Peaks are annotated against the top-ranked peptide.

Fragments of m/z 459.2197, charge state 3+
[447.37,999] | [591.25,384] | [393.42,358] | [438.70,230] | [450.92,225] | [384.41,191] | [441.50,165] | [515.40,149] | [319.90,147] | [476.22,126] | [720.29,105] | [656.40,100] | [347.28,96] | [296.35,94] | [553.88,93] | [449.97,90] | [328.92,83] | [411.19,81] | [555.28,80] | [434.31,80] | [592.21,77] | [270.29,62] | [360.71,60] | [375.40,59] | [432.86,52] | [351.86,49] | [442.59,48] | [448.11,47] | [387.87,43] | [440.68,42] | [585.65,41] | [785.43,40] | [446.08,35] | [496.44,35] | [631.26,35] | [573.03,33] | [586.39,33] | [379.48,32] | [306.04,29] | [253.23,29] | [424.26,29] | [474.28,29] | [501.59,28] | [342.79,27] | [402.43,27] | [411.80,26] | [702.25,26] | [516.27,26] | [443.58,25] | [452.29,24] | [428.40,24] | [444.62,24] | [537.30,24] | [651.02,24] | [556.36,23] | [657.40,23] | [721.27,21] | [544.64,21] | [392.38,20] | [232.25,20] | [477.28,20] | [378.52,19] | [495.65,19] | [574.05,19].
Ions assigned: 232.25 is y2 +RG, 347.28 is y3 +D, 476.22 is y4 +E, 591.25 is y5 +D, 296.35 is y5++, 720.29 is y6 +E, 360.71 is y6++, 411.19 is y7++ +T, 553.88 is y10++ +PST, 270.29 is b2 +LR, 555.28 is b5 +PST, 656.40 is b6 +T, 328.92 is b6++, 785.43 is b7 +E, 393.42 is b7++, 450.92 is b8++ +D, 515.40 is b9++ +E, 537.30 is b5-H2O, 319.90 is b6-H2O++, 384.41 is b7-H2O++, 477.28 is y4 iso1, 556.36 is b5 iso1, 592.21 is y5 iso1, 657.40 is b6 iso1, 721.27 is y6 iso1
Candidate sequences:
1. LRPSTTEDEDRG [99%]
Mods: none
Elemental formula: C54H90N18O24
Monoisotopic mass: 1374.6375 Da
Precursor error: -0.2 ppm
Explained intensity: 50%
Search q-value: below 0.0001
Measured neutral mass: 1374.637 Da
Order not fixed by the main ion series: L1-R2, P3-T5, R11-G12

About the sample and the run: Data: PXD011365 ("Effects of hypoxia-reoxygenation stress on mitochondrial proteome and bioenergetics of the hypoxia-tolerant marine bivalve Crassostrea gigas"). Sample source (organism): Magallana gigas. Proteins were digested with trypsin. Fragment masses are of low resolution, good to about 0.5 m/z.